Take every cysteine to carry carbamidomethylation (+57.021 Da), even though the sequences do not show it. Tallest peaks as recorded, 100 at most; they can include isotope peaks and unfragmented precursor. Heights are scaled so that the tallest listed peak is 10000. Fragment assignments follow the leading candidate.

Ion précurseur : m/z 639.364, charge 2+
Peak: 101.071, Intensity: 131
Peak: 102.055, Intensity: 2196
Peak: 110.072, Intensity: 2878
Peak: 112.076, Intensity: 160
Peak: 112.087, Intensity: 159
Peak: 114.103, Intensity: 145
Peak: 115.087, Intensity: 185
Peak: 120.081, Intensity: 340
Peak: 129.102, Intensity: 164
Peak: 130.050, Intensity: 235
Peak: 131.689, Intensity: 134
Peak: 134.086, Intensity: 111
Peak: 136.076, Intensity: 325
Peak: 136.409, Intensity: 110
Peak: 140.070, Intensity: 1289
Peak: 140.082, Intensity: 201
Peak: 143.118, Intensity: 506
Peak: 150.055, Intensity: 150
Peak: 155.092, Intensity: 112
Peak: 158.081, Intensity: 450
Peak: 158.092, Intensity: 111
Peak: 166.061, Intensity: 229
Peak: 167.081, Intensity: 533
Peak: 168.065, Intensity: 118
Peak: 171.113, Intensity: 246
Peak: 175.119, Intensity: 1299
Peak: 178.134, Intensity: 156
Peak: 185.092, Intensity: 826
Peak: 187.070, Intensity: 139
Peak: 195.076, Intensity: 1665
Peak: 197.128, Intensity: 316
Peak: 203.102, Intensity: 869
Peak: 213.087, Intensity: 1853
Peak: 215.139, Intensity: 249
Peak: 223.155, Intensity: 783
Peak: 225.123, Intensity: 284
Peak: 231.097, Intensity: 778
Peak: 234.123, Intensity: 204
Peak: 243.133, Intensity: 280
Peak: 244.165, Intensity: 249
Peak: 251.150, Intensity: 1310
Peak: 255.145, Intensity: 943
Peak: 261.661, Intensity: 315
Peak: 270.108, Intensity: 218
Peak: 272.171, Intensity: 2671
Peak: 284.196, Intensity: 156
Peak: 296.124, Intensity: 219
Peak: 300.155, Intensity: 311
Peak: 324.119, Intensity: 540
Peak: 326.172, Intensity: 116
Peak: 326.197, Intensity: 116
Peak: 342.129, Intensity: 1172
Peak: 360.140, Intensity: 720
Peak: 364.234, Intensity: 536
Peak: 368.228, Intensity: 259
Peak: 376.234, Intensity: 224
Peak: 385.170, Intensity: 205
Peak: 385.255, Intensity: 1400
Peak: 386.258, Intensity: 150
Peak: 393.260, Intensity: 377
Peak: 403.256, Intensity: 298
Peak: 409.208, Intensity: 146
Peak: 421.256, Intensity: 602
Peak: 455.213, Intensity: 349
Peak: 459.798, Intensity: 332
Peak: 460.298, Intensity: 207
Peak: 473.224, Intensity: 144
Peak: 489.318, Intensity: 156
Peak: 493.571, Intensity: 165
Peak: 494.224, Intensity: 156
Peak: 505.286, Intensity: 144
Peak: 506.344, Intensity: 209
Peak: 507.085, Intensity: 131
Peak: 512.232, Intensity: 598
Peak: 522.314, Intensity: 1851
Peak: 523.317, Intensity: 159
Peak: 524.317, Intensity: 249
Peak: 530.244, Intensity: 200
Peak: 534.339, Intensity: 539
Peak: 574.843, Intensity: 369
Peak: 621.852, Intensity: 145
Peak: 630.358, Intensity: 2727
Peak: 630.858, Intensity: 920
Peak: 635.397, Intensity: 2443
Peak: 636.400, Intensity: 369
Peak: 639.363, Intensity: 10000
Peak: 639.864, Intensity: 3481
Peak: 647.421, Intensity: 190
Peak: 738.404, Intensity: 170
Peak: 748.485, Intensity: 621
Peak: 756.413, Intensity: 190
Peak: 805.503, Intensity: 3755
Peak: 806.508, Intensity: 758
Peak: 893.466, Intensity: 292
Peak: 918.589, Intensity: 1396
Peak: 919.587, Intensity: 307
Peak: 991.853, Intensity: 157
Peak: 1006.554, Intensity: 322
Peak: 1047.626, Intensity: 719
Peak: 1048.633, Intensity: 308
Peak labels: 102.055 a(1), 110.072 imm H, 112.087 imm R-NH3, 143.118 LG-CO internal, 158.092 y(1)-NH3, 171.113 LG internal, 175.119 y(1), 203.102 a(2), 213.087 b(2)-H2O, 215.139 EL-CO internal, 223.155 LH-CO internal, 225.123 EL-H2O internal, 231.097 b(2), 243.133 EL internal, 251.150 LH internal, 255.145 y(2)-NH3, 272.171 y(2), 284.196 LGI internal, 300.155 ELG internal, 342.129 b(3)-H2O, 360.140 b(3), 364.234 ILH internal, 368.228 y(3)-NH3, 385.255 y(3), 386.258 y(3) isotope, 403.256 y(7)^2+, 421.256 GILH internal, 455.213 b(4)-H2O, 459.798 y(8)^2+, 460.298 y(8)^2+ isotope, 473.224 b(4), 505.286 y(4)-NH3, 512.232 b(5)-H2O, 522.314 y(4), 523.317 y(4) isotope, 524.317 y(9)^2+, 530.244 b(5), 574.843 y(10)^2+, 630.358 precursor-H2O^2+, 630.858 precursor-H2O^2+ isotope, 635.397 y(5), 636.400 y(5) isotope, 639.363 precursor^2+, 639.864 precursor^2+ isotope, 738.404 b(7)-H2O, 748.485 y(6), 756.413 b(7), 805.503 y(7), 806.508 y(7) isotope, 893.466 b(8), 918.589 y(8), 919.587 y(8) isotope, 1006.554 b(9), 1047.626 y(9), 1048.633 y(9) isotope
Putative peptide: ETELGILHLPR
Assignment confidence: 0.99
Molecular formula: C57H96N16O17
Theoretical neutral mass: 1276.7139 Da
Backbone bonds with an ion: 10 of 10
Observed mass: 1276.713 Da
Residues whose order the peaks leave open: none

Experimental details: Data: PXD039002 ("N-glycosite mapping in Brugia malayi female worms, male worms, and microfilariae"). The sample is from Brugia malayi. The sample: material: whole worms; time: adult male; treatment: PNGase F deglycosylation in 18O water; extract: total tryptic peptides (no enrichment). Peptides were produced with trypsin as the protease. The measurements were made on Q Exactive.